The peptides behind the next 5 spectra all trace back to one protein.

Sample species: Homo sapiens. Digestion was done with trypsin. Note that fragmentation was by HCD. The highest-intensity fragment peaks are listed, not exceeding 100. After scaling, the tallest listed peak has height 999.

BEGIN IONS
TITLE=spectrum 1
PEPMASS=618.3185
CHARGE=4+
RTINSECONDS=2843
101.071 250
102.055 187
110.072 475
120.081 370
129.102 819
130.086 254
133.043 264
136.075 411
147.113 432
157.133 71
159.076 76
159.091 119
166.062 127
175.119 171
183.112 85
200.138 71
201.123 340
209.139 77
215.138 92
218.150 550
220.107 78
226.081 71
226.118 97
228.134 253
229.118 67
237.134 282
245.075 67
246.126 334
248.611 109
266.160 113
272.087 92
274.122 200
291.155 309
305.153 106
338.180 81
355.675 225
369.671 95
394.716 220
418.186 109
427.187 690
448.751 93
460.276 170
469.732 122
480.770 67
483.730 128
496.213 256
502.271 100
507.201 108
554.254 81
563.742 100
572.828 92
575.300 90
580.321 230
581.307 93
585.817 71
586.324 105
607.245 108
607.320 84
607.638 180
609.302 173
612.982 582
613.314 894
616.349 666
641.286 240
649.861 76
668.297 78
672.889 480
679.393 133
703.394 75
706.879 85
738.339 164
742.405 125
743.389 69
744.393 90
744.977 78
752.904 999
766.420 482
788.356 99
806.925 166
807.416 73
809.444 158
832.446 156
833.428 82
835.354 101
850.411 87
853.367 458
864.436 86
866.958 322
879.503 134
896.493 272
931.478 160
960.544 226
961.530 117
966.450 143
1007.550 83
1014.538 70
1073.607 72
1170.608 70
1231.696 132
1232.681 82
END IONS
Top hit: HKDDIEDIC[Carbamidomethyl]ISAIKEKDIEAK (near certain)
What each peak is:
- y1, 147.113
- y2, 218.150
- y4, 460.276
- y5, 575.300
- y6, 703.394
- y7, 832.446
- y8, 960.544
- y8(2+), 480.770
- y9, 1073.607
- y10(2+), 572.828
- y11, 1231.696
- y11(2+), 616.349
- y12(2+), 672.889
- y13(2+), 752.904
- y13(3+), 502.271
- y14(2+), 809.444
- y15(2+), 866.958
- y16(2+), 931.478
- b2, 266.160
- b4, 496.213
- b4(2+), 248.611
- b5, 609.302
- b5(2+), 305.153
- b6, 738.339
- b6(2+), 369.671
- b7, 853.367
- b7(2+), 427.187
- b8, 966.450
- b8(2+), 483.730
- b9(2+), 563.742
- y1-18, 129.102
- y1-17, 130.086
- y2-18, 200.138
- y2-17, 201.123
- y13-17(2+), 744.393
- b7-18, 835.354
- b7-18(2+), 418.186
- a5, 581.307
- internal SA, 159.076
- internal DI, 229.118
- internal ED, 245.075
- internal IC[Carbamidomethyl]-28, 246.126
- internal IC[Carbamidomethyl], 274.122
- E immonium, 102.055
- H immonium, 110.072
- C(cam) immonium, 133.043

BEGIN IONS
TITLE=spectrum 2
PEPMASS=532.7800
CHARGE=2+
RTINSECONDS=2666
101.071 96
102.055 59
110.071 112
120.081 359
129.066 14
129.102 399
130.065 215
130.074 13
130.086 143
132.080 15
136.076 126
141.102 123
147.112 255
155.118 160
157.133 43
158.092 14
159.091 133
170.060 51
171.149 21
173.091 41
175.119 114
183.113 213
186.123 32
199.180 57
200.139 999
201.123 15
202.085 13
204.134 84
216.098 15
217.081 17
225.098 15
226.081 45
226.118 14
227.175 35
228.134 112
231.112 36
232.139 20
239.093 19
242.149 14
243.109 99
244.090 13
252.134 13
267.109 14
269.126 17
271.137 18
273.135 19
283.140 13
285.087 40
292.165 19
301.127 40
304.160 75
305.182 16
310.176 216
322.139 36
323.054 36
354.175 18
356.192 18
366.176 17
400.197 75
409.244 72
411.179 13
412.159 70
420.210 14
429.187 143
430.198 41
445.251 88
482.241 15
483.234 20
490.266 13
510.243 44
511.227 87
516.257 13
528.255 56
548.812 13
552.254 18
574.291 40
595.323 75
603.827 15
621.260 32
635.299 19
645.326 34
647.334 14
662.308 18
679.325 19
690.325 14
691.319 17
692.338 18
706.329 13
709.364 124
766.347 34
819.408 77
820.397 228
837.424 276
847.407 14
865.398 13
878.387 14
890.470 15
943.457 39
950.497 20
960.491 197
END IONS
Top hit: NIQNWVYK (near certain)
What each peak is:
- y1, 147.112
- y2, 310.176
- y3, 409.244
- y4, 595.323
- y5, 709.364
- y6, 837.424
- b2, 228.134
- b3, 356.192
- y1-18, 129.102
- y1-17, 130.086
- y2-18, 292.165
- y5-17, 692.338
- y6-17, 820.397
- a2, 200.139
- internal NWV, 400.197
- internal QNW, 429.187
- internal QNWV, 528.255
- Q immonium, 101.071
- Y immonium, 136.076
- W immonium, 159.091

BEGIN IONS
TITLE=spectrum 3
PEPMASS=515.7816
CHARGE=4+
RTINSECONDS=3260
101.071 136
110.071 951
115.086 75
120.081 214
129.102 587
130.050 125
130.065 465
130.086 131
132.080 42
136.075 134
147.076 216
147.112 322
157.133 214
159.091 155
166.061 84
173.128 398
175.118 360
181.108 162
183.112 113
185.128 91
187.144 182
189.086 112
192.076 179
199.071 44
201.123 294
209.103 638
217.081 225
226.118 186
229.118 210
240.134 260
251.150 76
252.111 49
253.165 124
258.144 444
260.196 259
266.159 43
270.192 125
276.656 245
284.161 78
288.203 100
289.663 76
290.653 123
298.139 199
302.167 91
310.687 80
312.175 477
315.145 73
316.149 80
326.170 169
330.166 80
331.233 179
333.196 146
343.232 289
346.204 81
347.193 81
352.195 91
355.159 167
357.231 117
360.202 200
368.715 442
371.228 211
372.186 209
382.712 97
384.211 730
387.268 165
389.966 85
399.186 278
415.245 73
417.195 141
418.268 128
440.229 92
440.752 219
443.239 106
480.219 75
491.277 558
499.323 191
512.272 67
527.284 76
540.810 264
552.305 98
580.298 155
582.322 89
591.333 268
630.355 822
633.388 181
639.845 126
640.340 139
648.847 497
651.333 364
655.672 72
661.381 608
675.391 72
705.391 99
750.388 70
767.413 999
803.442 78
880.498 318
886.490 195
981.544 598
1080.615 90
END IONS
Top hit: AHKGWALDTVTIHNEVLR (near certain)
What each peak is:
- y1, 175.118
- y2, 288.203
- y3, 387.268
- y5, 630.355
- y6, 767.413
- y6(2+), 384.211
- y7, 880.498
- y7(2+), 440.752
- y8, 981.544
- y8(2+), 491.277
- y9, 1080.615
- y9(2+), 540.810
- y10(2+), 591.333
- y11(2+), 648.847
- y12(2+), 705.391
- b2, 209.103
- b5, 580.298
- b5(2+), 290.653
- b6, 651.333
- b6(2+), 326.170
- b7(2+), 382.712
- b8(2+), 440.229
- y2-18, 270.192
- y6-17, 750.388
- y11-18(2+), 639.845
- y11-17(2+), 640.340
- a2, 181.108
- a5, 552.305
- internal AL-28, 157.133
- internal TV-28, 173.128
- internal TV-18, 183.112
- internal AL, 185.128
- internal DT-28, 189.086
- internal DT-18, 199.071
- internal TV, 201.123
- internal DT, 217.081
- internal LD, 229.118
- internal IH, 251.150
- internal HK, 266.159
- internal DTV-18, 298.139
- internal GWA, 315.145
- internal DTV, 316.149
- internal LDT, 330.166
- internal TIH, 352.195
- internal DTVT, 417.195
- internal KGWA, 443.239
- internal HNEV, 480.219
- H immonium, 110.071
- W immonium, 159.091

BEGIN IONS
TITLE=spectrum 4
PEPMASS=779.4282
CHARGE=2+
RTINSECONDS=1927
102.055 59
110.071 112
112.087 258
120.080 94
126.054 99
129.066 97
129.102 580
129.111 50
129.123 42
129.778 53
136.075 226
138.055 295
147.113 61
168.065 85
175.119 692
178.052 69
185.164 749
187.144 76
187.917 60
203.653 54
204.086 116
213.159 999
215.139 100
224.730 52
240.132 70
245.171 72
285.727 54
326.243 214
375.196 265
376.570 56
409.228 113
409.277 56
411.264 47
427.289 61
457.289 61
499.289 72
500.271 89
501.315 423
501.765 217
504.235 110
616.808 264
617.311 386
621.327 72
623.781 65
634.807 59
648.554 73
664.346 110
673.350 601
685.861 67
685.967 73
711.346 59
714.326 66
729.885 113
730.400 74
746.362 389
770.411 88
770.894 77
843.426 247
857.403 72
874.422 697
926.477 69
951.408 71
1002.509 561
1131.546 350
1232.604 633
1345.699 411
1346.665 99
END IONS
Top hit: VILTEKQELEAER (near certain)
What each peak is:
- y1, 175.119
- y3, 375.196
- y4, 504.235
- y6, 746.362
- y7, 874.422
- y8, 1002.509
- y8(2+), 501.765
- y9, 1131.546
- y10, 1232.604
- y10(2+), 616.808
- y11, 1345.699
- y11(2+), 673.350
- y12(2+), 729.885
- b2, 213.159
- b3, 326.243
- b4, 427.289
- y7-17, 857.403
- y11-18(2+), 664.346
- b4-18, 409.277
- a2, 185.164
- p-18(2+), 770.411
- internal LT-28, 187.144
- internal LT, 215.139
- E immonium, 102.055
- R-17 immonium, 112.087
- y10(2+) M+1, 617.311

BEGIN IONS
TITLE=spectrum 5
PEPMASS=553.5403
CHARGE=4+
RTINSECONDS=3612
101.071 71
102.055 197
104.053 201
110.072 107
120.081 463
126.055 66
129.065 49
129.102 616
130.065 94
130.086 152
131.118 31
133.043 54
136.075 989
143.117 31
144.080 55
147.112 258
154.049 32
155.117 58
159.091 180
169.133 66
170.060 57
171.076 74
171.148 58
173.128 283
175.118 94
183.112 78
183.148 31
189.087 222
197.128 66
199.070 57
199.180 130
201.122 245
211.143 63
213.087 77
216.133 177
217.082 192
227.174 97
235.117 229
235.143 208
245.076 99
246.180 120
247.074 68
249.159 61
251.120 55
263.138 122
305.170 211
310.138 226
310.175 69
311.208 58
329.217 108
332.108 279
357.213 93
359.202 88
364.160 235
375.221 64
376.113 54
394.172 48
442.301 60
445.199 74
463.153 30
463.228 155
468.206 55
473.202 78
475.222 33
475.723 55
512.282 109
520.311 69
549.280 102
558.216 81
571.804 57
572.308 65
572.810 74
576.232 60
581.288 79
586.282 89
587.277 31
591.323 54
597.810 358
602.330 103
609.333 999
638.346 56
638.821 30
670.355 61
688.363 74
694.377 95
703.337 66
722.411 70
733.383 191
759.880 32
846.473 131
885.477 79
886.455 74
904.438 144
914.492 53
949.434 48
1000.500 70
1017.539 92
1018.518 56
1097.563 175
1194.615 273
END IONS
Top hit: LSEDMLSKLPPDYIPHEVK (near certain)
What each peak is:
- y1, 147.112
- y2, 246.180
- y3, 375.221
- y4, 512.282
- y5, 609.333
- y5(2+), 305.170
- y6, 722.411
- y7, 885.477
- y8, 1000.500
- y9, 1097.563
- y9(2+), 549.280
- y10, 1194.615
- y10(2+), 597.810
- b2, 201.122
- b4, 445.199
- b5, 576.232
- b8, 904.438
- b9, 1017.539
- y1-18, 129.102
- y1-17, 130.086
- y3-18, 357.213
- y5-18, 591.323
- b2-18, 183.112
- b5-18, 558.216
- a2, 173.128
- internal LP-28, 183.148
- internal SE-28, 189.087
- internal SE-18, 199.070
- internal LP, 211.143
- internal PD, 213.087
- internal SK, 216.133
- internal SE, 217.082
- internal PH, 235.117
- internal ED, 245.076
- internal DM, 247.074
- internal PPD, 310.138
- internal LSK-18, 311.208
- internal LSK, 329.217
- internal SED, 332.108
- internal PHE, 364.160
- internal EDM, 376.113
- internal LSKL, 442.301
- internal PHEV, 463.228
- internal PPDY, 473.202
- internal PPDYI, 586.282
- E immonium, 102.055
- M immonium, 104.053
- H immonium, 110.072
- Y immonium, 136.075

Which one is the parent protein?
Dynein axonemal heavy chain 8 (DNAH8, Q96JB1).